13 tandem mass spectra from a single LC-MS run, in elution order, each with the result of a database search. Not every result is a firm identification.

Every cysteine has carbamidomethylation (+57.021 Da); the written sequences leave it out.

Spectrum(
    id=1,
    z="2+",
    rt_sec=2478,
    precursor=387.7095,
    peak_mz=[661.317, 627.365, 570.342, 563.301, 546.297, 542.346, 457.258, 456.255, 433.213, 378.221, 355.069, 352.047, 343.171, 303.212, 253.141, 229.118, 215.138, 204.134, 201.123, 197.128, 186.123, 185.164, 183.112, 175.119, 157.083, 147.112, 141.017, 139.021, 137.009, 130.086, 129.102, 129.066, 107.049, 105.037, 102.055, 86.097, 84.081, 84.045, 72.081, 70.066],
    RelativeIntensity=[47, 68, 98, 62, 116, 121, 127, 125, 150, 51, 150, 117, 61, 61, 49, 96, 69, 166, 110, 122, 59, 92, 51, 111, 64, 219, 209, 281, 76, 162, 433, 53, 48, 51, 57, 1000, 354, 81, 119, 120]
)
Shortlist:
#1 LDLGSGGR | 98%
Modifications: none
Molecular formula: C31H55N11O12
Calculated mass: 773.4032 Da
Matched peaks: 86.097 (imm(L/I)); 175.119 (y1); 201.123 (a2); 229.118 (b2); 433.213 (y5); 546.297 (y6); 661.317 (y7)

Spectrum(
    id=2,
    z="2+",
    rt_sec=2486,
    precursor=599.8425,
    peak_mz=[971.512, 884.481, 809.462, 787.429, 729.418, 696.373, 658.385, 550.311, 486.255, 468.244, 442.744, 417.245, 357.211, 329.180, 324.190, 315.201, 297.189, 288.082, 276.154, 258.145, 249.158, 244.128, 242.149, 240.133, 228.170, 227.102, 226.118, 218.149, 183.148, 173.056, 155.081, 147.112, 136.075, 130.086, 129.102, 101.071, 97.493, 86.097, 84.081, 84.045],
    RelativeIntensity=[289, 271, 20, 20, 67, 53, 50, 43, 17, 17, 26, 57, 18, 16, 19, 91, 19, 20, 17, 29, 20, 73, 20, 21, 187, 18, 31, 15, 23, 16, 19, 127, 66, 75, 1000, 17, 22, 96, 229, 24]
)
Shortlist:
#1 VKSPELQAQAK | 99%
Modifications: none
Molecular formula: C52H91N15O17
Calculated mass: 1197.6717 Da
Matched peaks: 84.045 (imm(E-H2O)); 84.081 (imm(K-NH3)); 86.097 (imm(L/I)); 101.071 (imm(Q)); 129.102 (y1-H2O); 130.086 (y1-NH3); 147.112 (y1); 218.149 (y2); 227.102 (int. PE); 228.170 (b2); 242.149 (int. LQ); 297.189 (b3-H2O); 315.201 (b3); 329.180 (y3-NH3); 417.245 (y4); 442.744 (y8^2); 468.244 (int. PELQ); 486.255 (y9^2); 550.311 (y10^2); 658.385 (y6); 787.429 (y7); 884.481 (y8); 971.512 (y9)

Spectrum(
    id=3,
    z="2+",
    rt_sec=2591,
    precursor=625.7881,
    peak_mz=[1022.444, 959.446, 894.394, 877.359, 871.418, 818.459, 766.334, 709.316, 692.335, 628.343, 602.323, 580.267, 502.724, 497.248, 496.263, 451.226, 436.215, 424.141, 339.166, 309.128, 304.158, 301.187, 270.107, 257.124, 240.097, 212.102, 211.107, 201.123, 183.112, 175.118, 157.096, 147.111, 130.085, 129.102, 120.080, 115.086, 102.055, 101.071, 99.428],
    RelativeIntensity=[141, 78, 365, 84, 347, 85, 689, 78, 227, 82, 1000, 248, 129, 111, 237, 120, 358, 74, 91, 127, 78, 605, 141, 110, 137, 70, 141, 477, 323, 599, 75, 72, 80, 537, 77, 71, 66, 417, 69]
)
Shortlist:
#1 EVQQGEEFER | 99%
Modifications: none
Molecular formula: C52H79N15O21
Calculated mass: 1249.5575 Da
Matched peaks: 101.071 (imm(Q)); 102.055 (a1); 120.080 (imm(F)); 175.118 (y1); 201.123 (a2); 211.107 (b2-H2O); 304.158 (y2); 339.166 (b3-H2O); 451.226 (y3); 502.724 (y8-H2O^2); 580.267 (y4); 709.316 (y5); 766.334 (y6); 877.359 (y7-NH3); 894.394 (y7); 1022.444 (y8)

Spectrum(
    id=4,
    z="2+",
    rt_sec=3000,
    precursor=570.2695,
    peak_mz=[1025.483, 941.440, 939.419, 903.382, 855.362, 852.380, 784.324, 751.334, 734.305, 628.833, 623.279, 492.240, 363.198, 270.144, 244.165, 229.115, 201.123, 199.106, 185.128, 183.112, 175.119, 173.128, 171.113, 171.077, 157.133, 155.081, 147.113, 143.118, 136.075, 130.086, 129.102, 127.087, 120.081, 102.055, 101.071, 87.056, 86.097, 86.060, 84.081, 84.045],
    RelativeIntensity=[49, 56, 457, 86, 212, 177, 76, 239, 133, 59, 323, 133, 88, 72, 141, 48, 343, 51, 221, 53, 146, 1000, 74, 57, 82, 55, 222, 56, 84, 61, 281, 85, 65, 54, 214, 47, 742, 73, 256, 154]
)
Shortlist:
#1 SLSTQMESTR | 99%
Modifications: none
Molecular formula: C44H78N14O19S
Calculated mass: 1138.5288 Da
Matched peaks: 84.045 (imm(E-H2O)); 86.097 (imm(L/I)); 101.071 (imm(Q)); 102.055 (imm(E)); 173.128 (a2); 175.119 (y1); 183.112 (b2-H2O); 201.123 (b2); 270.144 (b3-H2O); 363.198 (y3); 492.240 (y4); 623.279 (y5); 734.305 (y6-NH3); 751.334 (y6); 852.380 (y7); 939.419 (y8)

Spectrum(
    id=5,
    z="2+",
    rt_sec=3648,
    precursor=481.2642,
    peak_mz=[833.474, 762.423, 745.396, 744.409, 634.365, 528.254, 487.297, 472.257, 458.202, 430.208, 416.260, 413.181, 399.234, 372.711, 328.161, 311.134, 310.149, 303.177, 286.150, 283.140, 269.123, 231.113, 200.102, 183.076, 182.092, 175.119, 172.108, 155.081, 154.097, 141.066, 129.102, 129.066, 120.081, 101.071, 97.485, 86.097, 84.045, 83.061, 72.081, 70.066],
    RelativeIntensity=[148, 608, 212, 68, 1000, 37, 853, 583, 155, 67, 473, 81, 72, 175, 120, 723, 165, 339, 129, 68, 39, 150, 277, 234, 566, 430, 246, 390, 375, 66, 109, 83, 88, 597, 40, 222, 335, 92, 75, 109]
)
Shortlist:
#1 QAQFALQR | 99%
Modifications: none
Molecular formula: C42H68N14O12
Calculated mass: 960.5141 Da
Matched peaks: 84.045 (imm(Q-NH3)); 86.097 (imm(L/I)); 101.071 (a1); 120.081 (imm(F)); 172.108 (a2); 175.119 (y1); 182.092 (b2-H2O); 183.076 (b2-NH3); 200.102 (b2); 286.150 (y2-NH3); 303.177 (y2); 310.149 (b3-H2O); 311.134 (b3-NH3); 328.161 (b3); 399.234 (y3-NH3); 416.260 (y3); 458.202 (b4-NH3); 472.257 (precursor-H2O^2); 487.297 (y4); 528.254 (b5-H2O); 634.365 (y5); 745.396 (y6-NH3); 762.423 (y6)

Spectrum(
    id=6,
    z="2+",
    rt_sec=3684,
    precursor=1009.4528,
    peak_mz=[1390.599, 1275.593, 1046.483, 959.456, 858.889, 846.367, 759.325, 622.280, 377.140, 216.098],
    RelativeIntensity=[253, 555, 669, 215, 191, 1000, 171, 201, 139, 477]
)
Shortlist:
#1 TNSPDLDTQSLSHSSGTDR | 90%
Modifications: none
Molecular formula: C79H128N26O36
Calculated mass: 2016.8985 Da
Matched peaks: 216.098 (b2); 622.280 (y6); 759.325 (y7); 846.367 (y8); 959.456 (y9); 1046.483 (y10); 1275.593 (y12); 1390.599 (y13)

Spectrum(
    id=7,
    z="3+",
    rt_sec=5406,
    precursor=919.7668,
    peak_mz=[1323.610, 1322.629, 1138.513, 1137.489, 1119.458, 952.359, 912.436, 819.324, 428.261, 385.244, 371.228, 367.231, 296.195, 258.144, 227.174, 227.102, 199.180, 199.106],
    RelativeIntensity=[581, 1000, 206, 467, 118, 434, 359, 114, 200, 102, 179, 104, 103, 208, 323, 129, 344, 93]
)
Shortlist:
#1 LLSAVPEEGDATHDPSPEPEEEPGVR | 60%
Matched peaks: 199.106 (int. PE-CO); 199.180 (a2); 227.102 (int. PE); 227.174 (b2); 258.144 (int. SAV); 296.195 (b3-H2O); 367.231 (b4-H2O); 371.228 (int. LSAV); 385.244 (b4); 428.261 (y4); 912.436 (y8); 1137.489 (y21^2); 1322.629 (y12)

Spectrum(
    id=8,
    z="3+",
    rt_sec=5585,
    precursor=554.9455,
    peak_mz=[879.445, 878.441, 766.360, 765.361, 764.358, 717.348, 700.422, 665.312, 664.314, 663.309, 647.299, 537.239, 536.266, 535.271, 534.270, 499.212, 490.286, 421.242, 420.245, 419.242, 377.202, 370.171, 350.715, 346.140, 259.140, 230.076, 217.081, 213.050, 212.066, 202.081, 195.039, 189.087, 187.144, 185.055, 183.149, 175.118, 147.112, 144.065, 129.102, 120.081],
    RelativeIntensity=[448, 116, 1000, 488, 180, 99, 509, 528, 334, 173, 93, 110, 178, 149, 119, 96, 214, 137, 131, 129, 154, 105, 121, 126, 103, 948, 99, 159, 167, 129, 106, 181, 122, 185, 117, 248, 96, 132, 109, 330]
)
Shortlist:
#1 DTFTPSGQEPILTEK | 90%
Modifications: none
Molecular formula: C73H115N17O27
Calculated mass: 1661.8148 Da
Matched peaks: 120.081 (imm(F)); 129.102 (y1-H2O); 147.112 (y1); 189.087 (a2); 217.081 (b2); 346.140 (b3-H2O); 350.715 (y6^2); 370.171 (int. PSGQ); 377.202 (y3); 490.286 (y4); 499.212 (int. PSGQE); 700.422 (y6)
Another precursor seems to contribute: DNLTEDIMR, 2+, precursor 553.76. Ions: 175.118 (y1); 230.076 (b2); 419.242 (y3); 534.270 (y4); 663.309 (y5); 764.358 (y6)

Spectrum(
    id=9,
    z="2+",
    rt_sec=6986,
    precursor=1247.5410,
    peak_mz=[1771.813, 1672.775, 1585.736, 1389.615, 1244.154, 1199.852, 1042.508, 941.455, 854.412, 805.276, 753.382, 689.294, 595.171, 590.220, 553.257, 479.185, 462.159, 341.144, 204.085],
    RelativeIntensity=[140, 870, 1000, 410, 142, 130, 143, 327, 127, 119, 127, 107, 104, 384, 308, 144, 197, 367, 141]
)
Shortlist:
#1 QSS(+79.97)PDQVSPVSEMTSTSLYQDK | 70%
#2 QS(+79.97)SPDQVSPVSEMTSTSLYQDK | 15%
These differ only in where the modification sits.
Matched peaks (first sequence): 341.144 (int. PDQ); 553.257 (y4); 595.171 (b5); 753.382 (y6); 805.276 (b7-NH3); 854.412 (y7); 941.455 (y8); 1042.508 (y9); 1389.615 (y12); 1585.736 (y14); 1672.775 (y15); 1771.813 (y16)

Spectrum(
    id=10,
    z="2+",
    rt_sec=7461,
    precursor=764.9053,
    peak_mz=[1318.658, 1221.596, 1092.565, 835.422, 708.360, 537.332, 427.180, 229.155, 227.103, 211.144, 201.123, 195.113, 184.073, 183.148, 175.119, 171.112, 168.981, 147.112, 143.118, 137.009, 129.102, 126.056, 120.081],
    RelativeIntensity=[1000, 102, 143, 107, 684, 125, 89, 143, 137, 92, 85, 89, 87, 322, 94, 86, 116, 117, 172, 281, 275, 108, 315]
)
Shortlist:
#1 IPPESAVDTMLTVR | 90%
Modifications: none
Molecular formula: C66H113N17O22S
Calculated mass: 1527.7967 Da
Matched peaks: 143.118 (int. AV-CO); 171.112 (int. AV); 175.119 (y1); 183.148 (a2); 195.113 (int. PP); 201.123 (int. TV); 211.144 (b2); 227.103 (int. PE); 708.360 (y13^2); 835.422 (y7); 1092.565 (y10); 1221.596 (y11); 1318.658 (y12)

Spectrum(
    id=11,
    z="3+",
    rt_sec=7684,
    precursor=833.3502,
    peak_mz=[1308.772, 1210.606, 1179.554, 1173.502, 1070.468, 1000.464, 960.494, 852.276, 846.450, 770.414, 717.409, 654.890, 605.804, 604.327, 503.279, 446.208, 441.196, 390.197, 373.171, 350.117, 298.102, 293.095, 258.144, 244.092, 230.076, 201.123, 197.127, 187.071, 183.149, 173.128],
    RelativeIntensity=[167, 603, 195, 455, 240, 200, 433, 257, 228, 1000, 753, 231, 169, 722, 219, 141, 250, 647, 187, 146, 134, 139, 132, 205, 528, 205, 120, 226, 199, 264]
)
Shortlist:
#1 DNMDDNFLEGEEENELTLNEK | 90%
Modifications: none
Molecular formula: C102H156N26O45S
Calculated mass: 2497.0439 Da
Matched peaks: 187.071 (int. EG); 230.076 (b2); 244.092 (int. EN); 258.144 (y2-H2O); 373.171 (y3-NH3); 390.197 (y3); 503.279 (y4); 604.327 (y5); 717.409 (y6); 846.450 (y7); 852.276 (b7); 960.494 (y8)

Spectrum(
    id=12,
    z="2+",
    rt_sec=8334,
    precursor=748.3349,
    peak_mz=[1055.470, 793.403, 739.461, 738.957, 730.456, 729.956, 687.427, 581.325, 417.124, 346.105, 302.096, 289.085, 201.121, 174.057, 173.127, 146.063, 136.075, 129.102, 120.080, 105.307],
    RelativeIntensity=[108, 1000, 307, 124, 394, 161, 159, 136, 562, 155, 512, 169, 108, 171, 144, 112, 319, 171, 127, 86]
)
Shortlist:
#1 (+42.01)-MDGEDIPDFSSLK | 90%
Modifications: acetylation on the N-terminus
Molecular formula: C64H98N14O25S
Calculated mass: 1494.6548 Da
Matched peaks: 120.080 (imm(F)); 129.102 (y1-H2O); 146.063 (a1); 174.057 (b1); 289.085 (b2); 302.096 (int. DGE); 346.105 (b3); 417.124 (int. DGED); 581.325 (y5); 793.403 (y7)

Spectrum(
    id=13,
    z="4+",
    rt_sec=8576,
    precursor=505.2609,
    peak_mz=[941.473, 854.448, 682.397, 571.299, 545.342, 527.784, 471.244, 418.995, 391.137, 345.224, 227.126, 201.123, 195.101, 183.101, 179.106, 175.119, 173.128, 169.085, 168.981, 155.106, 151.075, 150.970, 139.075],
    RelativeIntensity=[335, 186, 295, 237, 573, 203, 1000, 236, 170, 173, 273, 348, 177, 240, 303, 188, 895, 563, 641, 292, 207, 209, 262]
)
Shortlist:
#1 VSFEDSVISLSGDHSIIGR | 90%
Modifications: none
Molecular formula: C87H140N24O31
Calculated mass: 2017.0116 Da
Matched peaks: 175.119 (y1); 345.224 (y3); 471.244 (y9^2); 527.784 (y10^2); 545.342 (y5); 571.299 (y11^2); 682.397 (y6); 854.448 (y8); 941.473 (y9)

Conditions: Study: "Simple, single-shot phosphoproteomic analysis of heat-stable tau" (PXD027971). Organisms in this study: Macaca mulatta and Rattus norvegicus. Sample details: material: dorsolateral prefrontal cortex; time: 19.5 years of age; age group: aged, low tau phosphorylation; extract: heat-stable fraction, total lysate (unenriched). Protease for the digest: trypsin. Mass spectrometer used: Q Exactive.